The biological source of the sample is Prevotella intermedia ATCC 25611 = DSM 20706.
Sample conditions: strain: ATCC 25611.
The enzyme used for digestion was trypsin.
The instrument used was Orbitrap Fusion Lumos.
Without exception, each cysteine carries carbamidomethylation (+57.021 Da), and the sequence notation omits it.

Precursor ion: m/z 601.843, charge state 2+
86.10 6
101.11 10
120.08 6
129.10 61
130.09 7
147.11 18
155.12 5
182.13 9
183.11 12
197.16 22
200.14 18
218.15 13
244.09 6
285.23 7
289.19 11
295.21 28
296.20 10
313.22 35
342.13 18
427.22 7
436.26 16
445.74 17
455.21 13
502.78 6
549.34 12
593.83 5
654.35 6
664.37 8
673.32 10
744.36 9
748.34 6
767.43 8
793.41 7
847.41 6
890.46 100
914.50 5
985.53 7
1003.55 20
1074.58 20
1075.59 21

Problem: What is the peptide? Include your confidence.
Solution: KALPEDIFAAK [confident]

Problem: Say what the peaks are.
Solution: y1 (147.11); y2 (218.15); y3 (289.19); y4 (436.26); y5 (549.34); y6 (664.37); y7 (793.41); y8 (890.46); y8(2+) (445.74); y9 (1003.55); y10 (1074.58); b2 (200.14); b3 (313.22); b6 (654.35); b7 (767.43); b8 (914.50); b9 (985.53); y1-18 (129.10); y1-17 (130.09); b2-18 (182.13); b2-17 (183.11); b3-18 (295.21); b3-17 (296.20); a1 (101.11); a3 (285.23); int PED (342.13); int LPED (455.21); int PEDIFA (673.32); L/I immonium (86.10); F immonium (120.08); y10 13C (1075.59)

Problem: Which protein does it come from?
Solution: GLPGLI family protein (CTM46_10965, A0A2D3LNA0), residues 243 to 253; the same sequence is also encoded elsewhere (other genes: 9).

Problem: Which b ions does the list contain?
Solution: b2, b3, b6, b7, b8 and b9.